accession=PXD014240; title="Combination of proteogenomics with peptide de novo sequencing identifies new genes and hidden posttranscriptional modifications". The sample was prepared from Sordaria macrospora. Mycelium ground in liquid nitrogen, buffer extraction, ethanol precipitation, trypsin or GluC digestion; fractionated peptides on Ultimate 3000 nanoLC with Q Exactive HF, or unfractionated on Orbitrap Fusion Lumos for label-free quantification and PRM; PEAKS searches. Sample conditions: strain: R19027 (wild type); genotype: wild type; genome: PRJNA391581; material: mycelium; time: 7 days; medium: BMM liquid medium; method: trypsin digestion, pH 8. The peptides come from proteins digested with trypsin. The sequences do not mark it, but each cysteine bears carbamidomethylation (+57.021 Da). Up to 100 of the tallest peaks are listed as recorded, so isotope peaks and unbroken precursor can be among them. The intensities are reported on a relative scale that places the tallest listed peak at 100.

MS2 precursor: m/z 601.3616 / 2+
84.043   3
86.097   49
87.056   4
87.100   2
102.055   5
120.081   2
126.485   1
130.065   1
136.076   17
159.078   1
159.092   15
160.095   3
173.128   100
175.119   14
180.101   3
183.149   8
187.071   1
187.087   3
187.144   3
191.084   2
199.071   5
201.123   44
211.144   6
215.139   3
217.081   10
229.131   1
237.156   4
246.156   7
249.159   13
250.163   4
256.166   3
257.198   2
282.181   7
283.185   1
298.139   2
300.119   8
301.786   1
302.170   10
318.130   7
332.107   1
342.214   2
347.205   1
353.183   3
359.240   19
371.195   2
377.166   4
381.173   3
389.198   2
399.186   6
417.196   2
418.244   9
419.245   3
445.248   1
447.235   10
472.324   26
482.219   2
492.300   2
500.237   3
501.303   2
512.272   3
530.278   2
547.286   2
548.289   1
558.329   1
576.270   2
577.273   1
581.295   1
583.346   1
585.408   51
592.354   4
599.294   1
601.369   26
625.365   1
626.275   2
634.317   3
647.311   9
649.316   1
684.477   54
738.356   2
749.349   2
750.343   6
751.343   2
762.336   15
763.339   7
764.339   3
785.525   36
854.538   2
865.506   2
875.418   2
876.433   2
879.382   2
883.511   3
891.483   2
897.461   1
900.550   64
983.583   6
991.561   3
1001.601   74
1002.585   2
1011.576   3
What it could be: {"SLTN(+0.98)TVLILAR": 0.99}
Modified residues: deamidation on N4
Calculated monoisotopic mass: 1200.7078 Da
Precursor mass error: +0.7 ppm
Matched intensity: 69%
Backbone bonds with an ion: 9 of 10
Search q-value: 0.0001
Source protein: Extracellular serine-rich protein (SMACR_08770, A0A8S8ZLK9)
Protein positions: 27-37
Protein's organism: Sordaria macrospora
Measured neutral mass: 1200.709 Da
Fragment assignments: 173.128 = a2, 1001.601 = y9, 900.550 = y8, 684.477 = y6, 585.408 = y5, 86.097 = Imm-L/I, 201.123 = b2, 785.525 = y7, 472.324 = y4, 359.240 = y3, 175.119 = y1, 302.170 = b3, 217.081 = internal TN(+0.98), 300.119 = internal TN(+0.98)T-H2O, 246.156 = y2, 318.130 = internal TN(+0.98)T, 983.583 = y9-H2O, 399.186 = b4-H2O, 199.071 = internal TN(+0.98)-H2O, 592.354 = precursor-H2O++, 215.139 = internal LT, 187.144 = internal LT-CO, 500.237 = b5-H2O, 492.300 = y9-H2O++, 342.214 = y3-NH3, 501.303 = y9++, 417.196 = b4, 87.100 = Imm-L/I isotope, 229.131 = y2-NH3